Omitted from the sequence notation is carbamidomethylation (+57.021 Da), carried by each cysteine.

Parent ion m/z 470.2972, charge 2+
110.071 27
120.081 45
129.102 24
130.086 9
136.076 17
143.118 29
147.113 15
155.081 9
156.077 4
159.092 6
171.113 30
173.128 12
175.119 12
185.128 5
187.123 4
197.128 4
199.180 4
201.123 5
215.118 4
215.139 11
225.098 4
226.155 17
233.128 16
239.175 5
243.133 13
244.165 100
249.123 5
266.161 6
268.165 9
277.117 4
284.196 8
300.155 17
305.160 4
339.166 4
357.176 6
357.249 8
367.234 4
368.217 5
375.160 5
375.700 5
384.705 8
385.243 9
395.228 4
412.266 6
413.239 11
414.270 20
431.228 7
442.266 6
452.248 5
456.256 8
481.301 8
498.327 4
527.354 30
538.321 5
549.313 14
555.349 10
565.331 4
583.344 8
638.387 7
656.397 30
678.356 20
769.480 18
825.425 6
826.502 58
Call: LGLELGLPK (99%)
Mods: none; Calculated monoisotopic mass: 938.5801 Da; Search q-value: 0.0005; Residues whose order the peaks leave open: none
Ion assignments: y2 = 244.165; y8 = 826.502; y6 = 656.397; b2 = 171.113; y5 = 527.354; a2 = 143.118; y1-H2O = 129.102; y4 = 414.270; y7 = 769.480; int. GLE = 300.155; y2-H2O = 226.155; y1 = 147.113; int. LE = 243.133; int. LE-CO = 215.139; b4 = 413.239; a6 = 555.349; int. GLP = 268.165; y7²⁺ = 385.243; y1-NH3 = 130.086; b6 = 583.344; y3 = 357.249; b3 = 284.196; y6-H2O = 638.387; b6-H2O = 565.331; b4-H2O = 395.228

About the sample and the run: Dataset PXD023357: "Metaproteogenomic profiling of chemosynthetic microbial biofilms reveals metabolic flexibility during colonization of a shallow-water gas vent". Experimental condition: organism: microbial mat metagenome (Epsilon- and Gammaproteobacteria); material: filamentous microbial biofilm; setting: shallow-water marine gas vent, about 3 m depth; extract: total protein, Laemmli buffer and urea, in-gel trypsin digest; method: label-free nanoLC-MS/MS, C18, Q Exactive HF, data-dependent acquisition. Cleavage enzyme: trypsin.